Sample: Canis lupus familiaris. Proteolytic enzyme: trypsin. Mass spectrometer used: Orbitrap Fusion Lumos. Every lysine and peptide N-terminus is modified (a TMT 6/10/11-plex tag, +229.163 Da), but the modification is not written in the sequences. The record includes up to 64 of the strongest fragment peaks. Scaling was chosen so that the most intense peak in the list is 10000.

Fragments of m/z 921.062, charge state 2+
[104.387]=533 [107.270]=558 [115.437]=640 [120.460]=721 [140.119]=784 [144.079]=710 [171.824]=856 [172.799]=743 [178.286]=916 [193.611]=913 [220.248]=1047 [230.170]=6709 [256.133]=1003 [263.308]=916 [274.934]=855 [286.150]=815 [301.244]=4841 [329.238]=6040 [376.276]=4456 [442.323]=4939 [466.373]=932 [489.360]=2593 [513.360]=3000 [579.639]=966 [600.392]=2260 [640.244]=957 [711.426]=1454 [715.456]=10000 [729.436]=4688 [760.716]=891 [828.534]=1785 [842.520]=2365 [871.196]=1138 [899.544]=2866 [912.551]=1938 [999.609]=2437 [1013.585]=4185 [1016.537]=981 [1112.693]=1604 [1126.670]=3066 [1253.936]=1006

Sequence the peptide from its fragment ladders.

For precursor m/z 921.062 and charge 2+: neutral mass 1840.109 Da.

The y-ion series, read from the C-terminus, with a start of 19.018 (water plus a proton):
y1 376.276: +357.258 = K(+229.16)
y2 489.360: +113.084 = L/I
y4 715.456: +226.096 = possibly E + P
y5 828.534: +113.078 = L/I
y7 999.609: +171.075 = possibly G + N
y8 1112.693: +113.084 = L/I
Final y -> MH+: 728.42 = an unresolved gap

b series, N-terminal end first, starting from the mass of a proton (1.007):
b1 329.238: +328.231 = V with the terminal +229.16
b2 442.323: +113.085 = L/I
b3 513.360: +71.037 = A
b4 600.392: +87.032 = S
b5 729.436: +129.044 = E
b6 842.520: +113.084 = L/I
b7 899.544: +57.024 = G
b8 1013.585: +114.041 = N
b9 1126.670: +113.085 = L/I

Sequence with mass gaps: VLASELGNL[226.096 Da]LK. Leu and Ile weigh the same, so both are written L.

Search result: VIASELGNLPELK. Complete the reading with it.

The gap of 226.096 is PE, calculated 226.095.
Total: 1840.108 Da calculated, 1840.109 Da from the precursor.

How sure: 99%
Peak assignments: intact tag 230.170 | a1 301.244 | b1 329.238 | y1 376.276 | b2 442.323 | y2 489.360 | b3 513.360 | b4 600.392 | b5-H2O 711.426 | y4 715.456 | b5 729.436 | y5 828.534 | b6 842.520 | b7 899.544 | prec-NH3^2+ 912.551 | y7 999.609 | b8 1013.585 | y8 1112.693 | b9 1126.670